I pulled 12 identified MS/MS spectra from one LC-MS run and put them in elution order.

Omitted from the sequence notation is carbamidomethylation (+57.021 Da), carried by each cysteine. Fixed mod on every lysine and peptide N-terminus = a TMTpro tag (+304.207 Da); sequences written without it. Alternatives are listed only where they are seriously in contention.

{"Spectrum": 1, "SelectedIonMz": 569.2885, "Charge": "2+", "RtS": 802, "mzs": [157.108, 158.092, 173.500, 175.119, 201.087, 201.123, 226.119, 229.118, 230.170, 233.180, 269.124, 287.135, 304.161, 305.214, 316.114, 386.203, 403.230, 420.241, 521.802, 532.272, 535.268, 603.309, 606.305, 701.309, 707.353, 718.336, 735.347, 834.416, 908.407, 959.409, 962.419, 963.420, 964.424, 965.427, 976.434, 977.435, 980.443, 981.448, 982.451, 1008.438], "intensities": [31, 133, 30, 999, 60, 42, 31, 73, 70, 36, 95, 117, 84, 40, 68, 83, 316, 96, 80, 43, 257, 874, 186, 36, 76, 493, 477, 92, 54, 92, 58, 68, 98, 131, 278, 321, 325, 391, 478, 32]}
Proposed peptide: DDAEVER [near certain]
Matched peaks: y1 at 175.12, y2 at 304.16, y3 at 403.23, y4 at 532.27, y5 at 603.31, y6 at 718.34, b1 at 420.24, b2 at 535.27, b3 at 606.31, b4 at 735.35, b5 at 834.42, y1-H2O at 157.11, y1-NH3 at 158.09, y2-NH3 at 287.14, y3-NH3 at 386.20, y6-NH3 at 701.31, a4 at 707.35, int AE at 201.09, int EV-CO at 201.12, int EV at 229.12, int DAE at 316.11, tag ion at 305.21

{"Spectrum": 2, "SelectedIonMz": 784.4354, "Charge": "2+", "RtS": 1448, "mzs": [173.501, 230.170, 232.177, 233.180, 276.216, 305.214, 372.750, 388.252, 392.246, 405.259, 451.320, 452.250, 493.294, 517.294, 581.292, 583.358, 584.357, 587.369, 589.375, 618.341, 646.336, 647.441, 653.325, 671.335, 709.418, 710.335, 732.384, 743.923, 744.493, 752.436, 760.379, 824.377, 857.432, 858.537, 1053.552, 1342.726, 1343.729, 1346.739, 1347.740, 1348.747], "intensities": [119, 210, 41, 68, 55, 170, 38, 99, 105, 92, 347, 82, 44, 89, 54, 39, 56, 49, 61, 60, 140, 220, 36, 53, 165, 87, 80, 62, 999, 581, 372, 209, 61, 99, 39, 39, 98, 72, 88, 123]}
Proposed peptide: M[+15.9949]EENPPVK [near certain]
Matched peaks: y1 at 451.32, y3 at 647.44, y4 at 744.49, y4++ at 372.75, y5 at 858.54, b1 at 452.25, b2 at 581.29, b3 at 710.34, b4 at 824.38, b2-CH4SO at 517.29, b3-CH4SO at 646.34, b4-CH4SO at 760.38, b5-CH4SO at 857.43, b7-CH4SO at 1053.55, prec-CH4SO++ at 752.44, tag ion at 305.21

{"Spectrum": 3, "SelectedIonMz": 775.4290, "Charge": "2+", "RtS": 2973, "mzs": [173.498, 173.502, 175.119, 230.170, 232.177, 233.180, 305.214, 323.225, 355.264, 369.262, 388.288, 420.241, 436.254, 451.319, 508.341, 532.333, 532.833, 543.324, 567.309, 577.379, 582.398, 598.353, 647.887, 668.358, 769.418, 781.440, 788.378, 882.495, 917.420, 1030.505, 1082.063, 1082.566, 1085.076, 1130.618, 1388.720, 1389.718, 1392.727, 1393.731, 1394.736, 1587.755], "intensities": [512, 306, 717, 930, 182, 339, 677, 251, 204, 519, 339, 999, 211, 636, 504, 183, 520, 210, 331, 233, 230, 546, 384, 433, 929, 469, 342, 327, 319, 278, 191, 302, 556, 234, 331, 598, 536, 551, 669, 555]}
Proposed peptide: DFTITCGK [near certain]
Matched peaks: y1 at 451.32, y2 at 508.34, y4 at 769.42, y7 at 1130.62, b1 at 420.24, b2 at 567.31, b3 at 668.36, b4 at 781.44, b5 at 882.50, tag ion at 305.21

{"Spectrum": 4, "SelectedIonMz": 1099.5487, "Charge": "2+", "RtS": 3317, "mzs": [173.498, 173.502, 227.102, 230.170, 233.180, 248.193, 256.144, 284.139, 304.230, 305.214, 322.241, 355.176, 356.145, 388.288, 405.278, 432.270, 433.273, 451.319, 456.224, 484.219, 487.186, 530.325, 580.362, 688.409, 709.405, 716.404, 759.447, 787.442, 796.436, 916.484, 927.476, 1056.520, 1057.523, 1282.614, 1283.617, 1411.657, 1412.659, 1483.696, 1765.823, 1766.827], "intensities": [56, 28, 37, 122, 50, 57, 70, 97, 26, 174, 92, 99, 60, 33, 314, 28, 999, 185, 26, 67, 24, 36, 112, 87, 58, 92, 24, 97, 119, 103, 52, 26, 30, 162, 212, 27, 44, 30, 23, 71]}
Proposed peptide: QPWAEPEEMSEEK [near certain]
Matched peaks: y1 at 451.32, y2 at 580.36, y3 at 709.41, y4 at 796.44, y5 at 927.48, y6 at 1056.52, y8 at 1282.61, y9 at 1411.66, y12 at 1765.82, b1 at 433.27, b2 at 530.33, b3 at 716.40, b4 at 787.44, b5 at 916.48, a1 at 405.28, a3 at 688.41, a4 at 759.45, int EP at 227.10, int PW-CO at 256.14, int PW at 284.14, int PWA at 355.18, int EPE at 356.15, int PWAE at 484.22, int PEEM at 487.19, tag ion at 305.21, y6 isotope at 1057.52, y8 isotope at 1283.62, y9 isotope at 1412.66

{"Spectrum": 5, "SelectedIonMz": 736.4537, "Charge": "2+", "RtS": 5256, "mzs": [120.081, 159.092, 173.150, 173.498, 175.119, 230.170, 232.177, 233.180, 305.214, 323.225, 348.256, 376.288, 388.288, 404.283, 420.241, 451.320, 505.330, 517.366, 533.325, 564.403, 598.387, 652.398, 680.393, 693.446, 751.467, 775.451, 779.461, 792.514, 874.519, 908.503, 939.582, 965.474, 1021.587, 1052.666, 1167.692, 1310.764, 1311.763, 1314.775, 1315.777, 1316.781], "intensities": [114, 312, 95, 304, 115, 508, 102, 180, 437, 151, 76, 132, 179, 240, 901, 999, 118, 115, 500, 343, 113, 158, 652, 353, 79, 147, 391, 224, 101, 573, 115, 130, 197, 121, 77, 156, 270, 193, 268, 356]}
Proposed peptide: DLFVELK [near certain]
Matched peaks: y1 at 451.32, y2 at 564.40, y3 at 693.45, y4 at 792.51, y5 at 939.58, y6 at 1052.67, b1 at 420.24, b2 at 533.33, b3 at 680.39, b4 at 779.46, b5 at 908.50, b6 at 1021.59, a2 at 505.33, a3 at 652.40, a4 at 751.47, Imm-F at 120.08, tag ion at 305.21

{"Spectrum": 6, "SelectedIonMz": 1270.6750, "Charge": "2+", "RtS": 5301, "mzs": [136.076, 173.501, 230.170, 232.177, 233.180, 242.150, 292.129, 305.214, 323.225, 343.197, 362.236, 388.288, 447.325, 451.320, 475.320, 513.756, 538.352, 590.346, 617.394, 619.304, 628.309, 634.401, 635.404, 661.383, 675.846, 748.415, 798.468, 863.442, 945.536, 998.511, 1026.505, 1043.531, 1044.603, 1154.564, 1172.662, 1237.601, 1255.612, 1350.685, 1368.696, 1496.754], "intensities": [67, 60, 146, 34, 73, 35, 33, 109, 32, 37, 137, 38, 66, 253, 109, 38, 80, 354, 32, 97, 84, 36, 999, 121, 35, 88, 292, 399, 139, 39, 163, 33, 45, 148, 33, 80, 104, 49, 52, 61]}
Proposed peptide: GIDASDYQTIQVFYPSK [near certain]
Matched peaks: y1 at 451.32, y2 at 538.35, y3 at 635.40, y4 at 798.47, y5 at 945.54, y6 at 1044.60, y7 at 1172.66, b1 at 362.24, b2 at 475.32, b3 at 590.35, b4 at 661.38, b5 at 748.42, b6 at 863.44, b7 at 1026.51, b8 at 1154.56, b9 at 1255.61, b10 at 1368.70, b11 at 1496.75, y3-H2O at 617.39, b9-H2O at 1237.60, b10-H2O at 1350.69, a2 at 447.33, a7 at 998.51, int IQ at 242.15, int YQ at 292.13, int QTI at 343.20, Imm-Y at 136.08, tag ion at 305.21

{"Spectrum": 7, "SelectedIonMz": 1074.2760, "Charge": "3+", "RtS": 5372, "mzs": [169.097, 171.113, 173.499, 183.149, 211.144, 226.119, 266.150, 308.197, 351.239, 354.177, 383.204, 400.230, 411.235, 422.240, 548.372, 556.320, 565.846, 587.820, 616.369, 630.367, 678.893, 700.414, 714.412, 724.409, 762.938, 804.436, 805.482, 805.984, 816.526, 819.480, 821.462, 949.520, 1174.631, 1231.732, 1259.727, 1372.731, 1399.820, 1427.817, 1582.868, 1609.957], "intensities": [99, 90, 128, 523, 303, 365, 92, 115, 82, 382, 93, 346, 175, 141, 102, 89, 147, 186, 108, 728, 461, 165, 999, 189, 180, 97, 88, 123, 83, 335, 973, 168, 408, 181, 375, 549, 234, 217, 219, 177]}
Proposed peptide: RLLEGSLGEPAPLPLPTPQQPPAGVPQR at M+1 [very likely]
Matched peaks: y3 at 400.23, y5 at 556.32, y7 at 724.41, y8 at 821.46, y8++ at 411.24, y9 at 949.52, y11 at 1174.63, y11++ at 587.82, y13 at 1372.73, y15 at 1582.87, b4 at 816.53, b8++ at 565.85, b9 at 1259.73, b9++ at 630.37, b10++ at 678.89, b11 at 1427.82, b11++ at 714.41, b12++ at 762.94, b13++ at 819.48, y3-NH3 at 383.20, y8-NH3 at 804.44, a9 at 1231.73, a11 at 1399.82, int PA at 169.10, int LG at 171.11, int PL-CO at 183.15, int PL at 211.14, int PQ at 226.12, int PAP at 266.15, int PLP at 308.20, int PQQ at 354.18, int PPAGV at 422.24

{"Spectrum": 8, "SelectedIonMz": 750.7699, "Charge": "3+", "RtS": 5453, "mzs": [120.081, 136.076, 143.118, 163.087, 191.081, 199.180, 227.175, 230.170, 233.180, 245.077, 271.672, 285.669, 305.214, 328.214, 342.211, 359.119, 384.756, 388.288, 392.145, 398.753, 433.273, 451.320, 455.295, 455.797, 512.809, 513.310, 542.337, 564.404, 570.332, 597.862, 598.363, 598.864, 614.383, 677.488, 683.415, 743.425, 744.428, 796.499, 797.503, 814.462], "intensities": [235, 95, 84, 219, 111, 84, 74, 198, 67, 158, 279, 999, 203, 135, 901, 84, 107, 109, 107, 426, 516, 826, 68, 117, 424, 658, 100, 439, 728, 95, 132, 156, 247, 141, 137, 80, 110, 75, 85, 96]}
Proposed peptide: QHLLLDLGLEAEYK [near certain]
Matched peaks: y1 at 451.32, y2 at 614.38, y3 at 743.43, y4 at 814.46, b1 at 433.27, b2 at 570.33, b2++ at 285.67, b3 at 683.42, b3++ at 342.21, b4 at 796.50, b4++ at 398.75, b5++ at 455.30, b6++ at 512.81, b8++ at 597.86, a2 at 542.34, int LL-CO at 199.18, int LL at 227.18, Imm-Y at 136.08, tag ion at 305.21, b8++ isotope at 598.36, b8++ 2nd isotope at 598.86

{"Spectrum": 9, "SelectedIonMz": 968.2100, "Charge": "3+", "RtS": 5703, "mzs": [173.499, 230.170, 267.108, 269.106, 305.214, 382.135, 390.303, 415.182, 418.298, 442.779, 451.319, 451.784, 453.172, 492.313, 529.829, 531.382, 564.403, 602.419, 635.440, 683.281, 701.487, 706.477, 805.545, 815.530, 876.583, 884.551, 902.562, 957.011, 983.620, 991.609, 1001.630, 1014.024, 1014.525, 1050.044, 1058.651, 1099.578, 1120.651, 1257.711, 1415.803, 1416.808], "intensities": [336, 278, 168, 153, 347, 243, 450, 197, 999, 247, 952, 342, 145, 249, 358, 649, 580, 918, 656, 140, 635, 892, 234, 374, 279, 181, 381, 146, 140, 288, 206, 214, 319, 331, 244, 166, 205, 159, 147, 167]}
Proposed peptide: ILAVNSVGLEDVMHEDAVAALK [near certain]
Matched peaks: y1 at 451.32, y2 at 564.40, y3 at 635.44, y4 at 706.48, y5 at 805.55, y6 at 876.58, y7 at 991.61, y8 at 1120.65, y9 at 1257.71, b1 at 418.30, b2 at 531.38, b3 at 602.42, b4 at 701.49, b5 at 815.53, b6 at 902.56, b7 at 1001.63, b8 at 1058.65, b11 at 1415.80, b16++ at 1014.02, b6-H2O at 884.55, b7-H2O at 983.62, a1 at 390.30, int HE at 267.11, int MH at 269.11, int HED at 382.14, int GLED at 415.18, int HEDA at 453.17, tag ion at 305.21, b16++ isotope at 1014.53, b11 isotope at 1416.81

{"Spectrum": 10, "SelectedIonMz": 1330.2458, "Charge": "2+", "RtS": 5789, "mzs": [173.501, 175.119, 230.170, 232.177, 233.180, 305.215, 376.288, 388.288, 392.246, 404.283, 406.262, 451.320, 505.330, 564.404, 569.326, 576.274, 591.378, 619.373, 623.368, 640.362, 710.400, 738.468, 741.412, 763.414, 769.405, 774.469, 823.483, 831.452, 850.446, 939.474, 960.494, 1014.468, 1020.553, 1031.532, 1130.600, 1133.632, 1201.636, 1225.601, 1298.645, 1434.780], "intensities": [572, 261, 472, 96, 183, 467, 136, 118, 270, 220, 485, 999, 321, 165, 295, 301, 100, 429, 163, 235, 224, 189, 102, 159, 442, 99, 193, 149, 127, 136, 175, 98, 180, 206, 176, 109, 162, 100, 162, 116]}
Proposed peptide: VTEESLGLVETATSSISSLK [very likely]
Matched peaks: y1 at 451.32, y2 at 564.40, y4 at 738.47, b1 at 404.28, b2 at 505.33, b4 at 763.41, b5 at 850.45, b7 at 1020.55, b8 at 1133.63, a1 at 376.29, tag ion at 305.22

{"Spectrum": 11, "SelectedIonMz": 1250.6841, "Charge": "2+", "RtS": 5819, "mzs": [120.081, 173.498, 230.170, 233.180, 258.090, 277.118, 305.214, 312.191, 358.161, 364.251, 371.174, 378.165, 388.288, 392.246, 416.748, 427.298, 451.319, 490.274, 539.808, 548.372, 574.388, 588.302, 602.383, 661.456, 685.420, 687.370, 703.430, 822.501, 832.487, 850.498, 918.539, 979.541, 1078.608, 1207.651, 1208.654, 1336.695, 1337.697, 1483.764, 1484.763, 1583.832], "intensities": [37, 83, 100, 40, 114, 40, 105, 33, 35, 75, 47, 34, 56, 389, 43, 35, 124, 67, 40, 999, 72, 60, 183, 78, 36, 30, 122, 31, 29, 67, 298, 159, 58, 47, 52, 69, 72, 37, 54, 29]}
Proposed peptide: SPITFEVEEFVPCIPK [near certain]
Matched peaks: y1 at 451.32, y2 at 548.37, y3 at 661.46, y5 at 918.54, b1 at 392.25, b3 at 602.38, b4 at 703.43, b5 at 850.50, b6 at 979.54, b7 at 1078.61, b8 at 1207.65, b9 at 1336.70, b10 at 1483.76, b4-H2O at 685.42, b5-H2O at 832.49, a1 at 364.25, a3 at 574.39, a5 at 822.50, int PC at 258.09, int FE at 277.12, int PIT at 312.19, int EVE at 358.16, int PCI at 371.17, int TFE at 378.17, int PITFE at 588.30, int PITFEV at 687.37, Imm-F at 120.08, tag ion at 305.21, b8 isotope at 1208.65, b9 isotope at 1337.70, b10 isotope at 1484.76

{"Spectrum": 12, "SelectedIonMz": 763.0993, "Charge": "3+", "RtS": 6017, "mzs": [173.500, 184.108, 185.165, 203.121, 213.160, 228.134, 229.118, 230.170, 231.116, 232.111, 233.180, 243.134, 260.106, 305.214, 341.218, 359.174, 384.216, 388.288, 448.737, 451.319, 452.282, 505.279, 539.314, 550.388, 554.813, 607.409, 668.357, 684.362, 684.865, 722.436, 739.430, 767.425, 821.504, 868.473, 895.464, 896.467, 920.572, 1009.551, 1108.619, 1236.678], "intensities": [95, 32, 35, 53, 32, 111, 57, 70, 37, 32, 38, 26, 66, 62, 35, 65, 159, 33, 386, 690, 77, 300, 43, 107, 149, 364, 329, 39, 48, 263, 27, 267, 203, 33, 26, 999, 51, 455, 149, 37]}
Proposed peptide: FSEVELVQMVVDGVK [near certain]
Matched peaks: y1 at 451.32, y2 at 550.39, y3 at 607.41, y4 at 722.44, y5 at 821.50, y6 at 920.57, b1 at 452.28, b2 at 539.31, b3 at 668.36, b4 at 767.43, b5 at 896.47, b6 at 1009.55, b7 at 1108.62, b8 at 1236.68, a4 at 739.43, a5 at 868.47, int LV-CO at 185.17, int MV-CO at 203.12, int LV at 213.16, int VQ at 228.13, int EV at 229.12, int MV at 231.12, int QM-CO at 232.11, int EL at 243.13, int QM at 260.11, int LVQ at 341.22, int VQM at 359.17, tag ion at 305.21

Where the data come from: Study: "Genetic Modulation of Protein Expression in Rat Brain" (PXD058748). Species of origin: Rattus norvegicus. Sample conditions: material: whole brain. enzyme=trypsin. Tandem mass spectra were obtained on Orbitrap Fusion by means of HCD fragmentation.